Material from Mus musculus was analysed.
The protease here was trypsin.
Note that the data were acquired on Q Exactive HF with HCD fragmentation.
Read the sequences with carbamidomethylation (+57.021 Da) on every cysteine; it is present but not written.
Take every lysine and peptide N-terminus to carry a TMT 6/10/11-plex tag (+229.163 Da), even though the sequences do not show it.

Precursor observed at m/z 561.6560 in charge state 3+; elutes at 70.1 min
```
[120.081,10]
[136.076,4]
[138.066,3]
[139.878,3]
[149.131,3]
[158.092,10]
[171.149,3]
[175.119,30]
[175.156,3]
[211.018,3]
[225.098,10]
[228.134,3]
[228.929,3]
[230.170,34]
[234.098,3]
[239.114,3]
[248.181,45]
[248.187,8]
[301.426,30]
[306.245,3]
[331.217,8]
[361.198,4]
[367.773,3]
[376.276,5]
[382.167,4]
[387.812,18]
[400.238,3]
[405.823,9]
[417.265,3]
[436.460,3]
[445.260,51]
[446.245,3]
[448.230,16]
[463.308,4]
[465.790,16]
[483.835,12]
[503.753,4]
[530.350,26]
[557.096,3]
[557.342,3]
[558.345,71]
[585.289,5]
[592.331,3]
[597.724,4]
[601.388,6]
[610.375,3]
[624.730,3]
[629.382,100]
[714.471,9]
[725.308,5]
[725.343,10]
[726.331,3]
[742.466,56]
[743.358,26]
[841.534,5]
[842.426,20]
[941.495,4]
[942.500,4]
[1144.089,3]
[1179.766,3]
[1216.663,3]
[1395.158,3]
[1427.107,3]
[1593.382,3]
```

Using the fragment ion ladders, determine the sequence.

The precursor's neutral mass is 1681.946 Da, given m/z 561.6560 and charge 3+.

y series, reading in from the C-terminus, initial value water plus a proton (19.018):
y1 175.119: +156.101 = R
y2 361.198: +186.079 = W
y3 448.230: +87.032 = S
y4 585.289: +137.059 = H
y6 743.358: +158.069 = tentatively A + S, or G + T, order unknown
y7 842.426: +99.068 = V
y8 941.495: +99.069 = V
Whole peptide (MH+) minus the last y ion: 741.46 = unidentified residues

b series (read from the N-terminus; start 1.007, a proton):
b1 331.217: +330.210 = T with the terminal +229.16
b2 445.260: +114.043 = N
b3 558.345: +113.085 = L/I
b4 629.382: +71.037 = A
b5 742.466: +113.084 = L/I
b6 841.534: +99.068 = V

From these steps alone: TNLALVV[158.069]HSWR. I and L are not distinguished.

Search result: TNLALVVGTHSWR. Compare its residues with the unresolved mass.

158.069: GT, 158.069 by calculation
Total: 1681.947 Da calculated, 1681.946 Da from the precursor.

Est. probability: 0.99
Peaks accounted for:
mz,ion
158.092,y1-17
175.119,y1
225.098,internal-HS
228.134,internal-NL
230.170,intact tag
239.114,internal-TH
331.217,b1
361.198,y2
417.265,a2
445.260,b2
448.230,y3
530.350,a3
558.345,b3
585.289,y4
601.388,a4
629.382,b4
714.471,a5
725.343,y6-18
726.331,y6-17
742.466,b5
743.358,y6
841.534,b6
842.426,y7
941.495,y8
942.500,y8 iso1